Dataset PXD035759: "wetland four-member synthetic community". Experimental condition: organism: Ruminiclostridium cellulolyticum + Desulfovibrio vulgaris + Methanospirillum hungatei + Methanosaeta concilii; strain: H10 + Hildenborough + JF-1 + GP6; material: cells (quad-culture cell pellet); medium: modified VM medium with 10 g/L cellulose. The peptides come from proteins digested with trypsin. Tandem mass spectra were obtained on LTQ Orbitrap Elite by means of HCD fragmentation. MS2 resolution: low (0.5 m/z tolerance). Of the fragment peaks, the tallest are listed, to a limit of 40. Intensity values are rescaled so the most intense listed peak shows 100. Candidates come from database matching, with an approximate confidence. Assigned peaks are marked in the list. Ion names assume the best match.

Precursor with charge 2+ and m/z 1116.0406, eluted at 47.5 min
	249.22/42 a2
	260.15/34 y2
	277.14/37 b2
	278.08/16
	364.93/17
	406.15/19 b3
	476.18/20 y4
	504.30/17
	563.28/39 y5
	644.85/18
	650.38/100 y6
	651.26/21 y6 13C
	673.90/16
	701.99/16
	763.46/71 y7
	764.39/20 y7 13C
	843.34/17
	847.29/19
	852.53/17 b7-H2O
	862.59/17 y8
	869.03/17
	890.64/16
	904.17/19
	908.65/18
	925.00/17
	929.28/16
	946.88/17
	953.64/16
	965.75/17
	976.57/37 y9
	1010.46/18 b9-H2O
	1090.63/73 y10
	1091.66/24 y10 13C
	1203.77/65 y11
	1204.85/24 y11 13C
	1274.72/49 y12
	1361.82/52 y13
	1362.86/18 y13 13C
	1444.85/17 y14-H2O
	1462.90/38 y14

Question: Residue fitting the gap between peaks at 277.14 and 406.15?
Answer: Taking the difference yields 129.01, in agreement with glutamate (E), residue mass 129.04.

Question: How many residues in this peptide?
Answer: Residue count: 20.

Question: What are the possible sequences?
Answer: LYETDM[+15.9949]TSAINNVLSSTDIK (0.99)

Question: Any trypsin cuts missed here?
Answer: None.

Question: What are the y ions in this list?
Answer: y2, y4, y5, y6, y7, y8, y9, y10, y11, y12, y13 and y14.

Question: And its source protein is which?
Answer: GerMN domain-containing protein (Ccel_2460, B8I624, Ruminiclostridium cellulolyticum), residues 101 to 120.